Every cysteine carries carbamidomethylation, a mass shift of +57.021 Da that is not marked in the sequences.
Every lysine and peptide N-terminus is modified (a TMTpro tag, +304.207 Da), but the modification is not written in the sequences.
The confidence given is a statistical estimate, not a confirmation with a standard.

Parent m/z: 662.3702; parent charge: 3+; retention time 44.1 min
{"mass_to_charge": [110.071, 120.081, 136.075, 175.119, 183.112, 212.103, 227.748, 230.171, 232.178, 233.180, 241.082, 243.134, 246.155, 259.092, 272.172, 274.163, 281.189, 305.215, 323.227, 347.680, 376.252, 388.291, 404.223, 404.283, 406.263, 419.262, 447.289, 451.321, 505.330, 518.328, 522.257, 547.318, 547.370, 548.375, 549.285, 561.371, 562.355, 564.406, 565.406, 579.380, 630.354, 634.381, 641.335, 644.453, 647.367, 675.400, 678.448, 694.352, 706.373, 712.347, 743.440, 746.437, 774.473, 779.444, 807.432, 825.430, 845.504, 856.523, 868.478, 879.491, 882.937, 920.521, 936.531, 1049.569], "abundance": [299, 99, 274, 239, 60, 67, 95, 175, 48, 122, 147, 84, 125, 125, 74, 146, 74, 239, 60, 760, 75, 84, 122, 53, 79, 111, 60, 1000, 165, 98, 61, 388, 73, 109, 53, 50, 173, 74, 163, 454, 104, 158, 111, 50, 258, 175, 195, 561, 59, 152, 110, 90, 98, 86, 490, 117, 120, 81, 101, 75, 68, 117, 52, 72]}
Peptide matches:
#1 NQM[+15.9949]LIEEEVQK: high
Modified residues: oxidation on M3; Elemental formula: C73[13C]14H147N17[15N]4O28S; Monoisotopic mass: 1984.0796 Da; From protein: Ubiquitin carboxyl-terminal hydrolase isozyme L5 (UCHL5, Q9Y5K5); Residues the ladder does not order: none
Peak assignments: 451.321 -> y(1) | 579.380 -> y(2) | 678.448 -> y(3) | 936.531 -> y(5) | 419.262 -> b(1) | 547.318 -> b(2) | 694.352 -> b(3) | 807.432 -> b(4) | 920.521 -> b(5) | 1049.569 -> b(6) | 561.371 -> y(2)-H2O | 562.355 -> y(2)-NH3 | 630.354 -> b(3)-CH4SO | 743.440 -> b(4)-CH4SO | 856.523 -> b(5)-CH4SO | 779.444 -> a(4) | 305.215 -> tag ion

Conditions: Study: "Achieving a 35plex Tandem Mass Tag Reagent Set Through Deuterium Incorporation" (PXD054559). Derived from Homo sapiens. Recorded for this sample: material: cells. The proteins had been digested by trypsin. Fragmentation: HCD.